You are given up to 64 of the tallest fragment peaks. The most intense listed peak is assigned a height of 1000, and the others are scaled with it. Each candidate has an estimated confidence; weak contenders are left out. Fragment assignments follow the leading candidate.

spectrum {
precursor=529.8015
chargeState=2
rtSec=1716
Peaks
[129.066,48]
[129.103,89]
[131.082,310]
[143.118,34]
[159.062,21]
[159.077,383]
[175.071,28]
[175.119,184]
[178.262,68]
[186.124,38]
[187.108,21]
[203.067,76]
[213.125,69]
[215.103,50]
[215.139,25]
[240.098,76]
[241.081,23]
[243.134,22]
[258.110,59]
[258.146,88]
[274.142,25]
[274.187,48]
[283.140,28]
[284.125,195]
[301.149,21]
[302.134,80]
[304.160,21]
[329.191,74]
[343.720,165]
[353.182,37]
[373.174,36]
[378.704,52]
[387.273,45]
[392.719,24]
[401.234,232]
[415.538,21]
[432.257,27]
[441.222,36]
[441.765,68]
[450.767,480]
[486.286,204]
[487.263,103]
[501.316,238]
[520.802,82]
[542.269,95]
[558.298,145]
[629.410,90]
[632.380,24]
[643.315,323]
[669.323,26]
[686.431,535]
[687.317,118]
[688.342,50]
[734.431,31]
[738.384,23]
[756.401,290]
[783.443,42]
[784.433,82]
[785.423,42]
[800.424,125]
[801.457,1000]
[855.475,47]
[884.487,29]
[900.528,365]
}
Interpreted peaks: 801.457 = y(7) | 686.431 = y(6) | 450.767 = y(8)++ | 159.077 = b(2) | 900.528 = y(8) | 131.082 = a(2) | 501.316 = y(4) | 401.234 = y(7)++ | 486.286 = y(9)++ | 175.119 = y(1) | 343.720 = y(6)++ | 629.410 = y(5) | 258.146 = b(3) | 784.433 = y(7)-NH3 | 520.802 = parent-H2O++ | 441.765 = y(8)-H2O++ | 215.103 = int VD | 274.187 = y(2) | 387.273 = y(3) | 783.443 = y(7)-H2O | 785.423 = b(8) | 186.124 = int GK | 373.174 = b(4) | 884.487 = b(9) | 392.719 = y(7)-NH3++ | 301.149 = int DGK | 187.108 = int VD-CO
First choice: SAVDGKNIVR
Estimated confidence: secure, 99%
Modified residues: none
Formula: C44H79N15O15
Precursor mass error: +0.4 ppm
Source protein: Erbin (ERBIN, Q96RT1)
Observed mass: 1057.588 Da
Residues the ladder does not order: none

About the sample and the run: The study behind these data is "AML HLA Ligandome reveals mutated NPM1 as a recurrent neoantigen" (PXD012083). The sample was prepared from Homo sapiens. Sample details: clinical group: acute myeloid leukemia; extract: HLA-bound peptides (immunoprecipitation). No protease step here; the peptides were measured undigested. Fragmentation mode: HCD.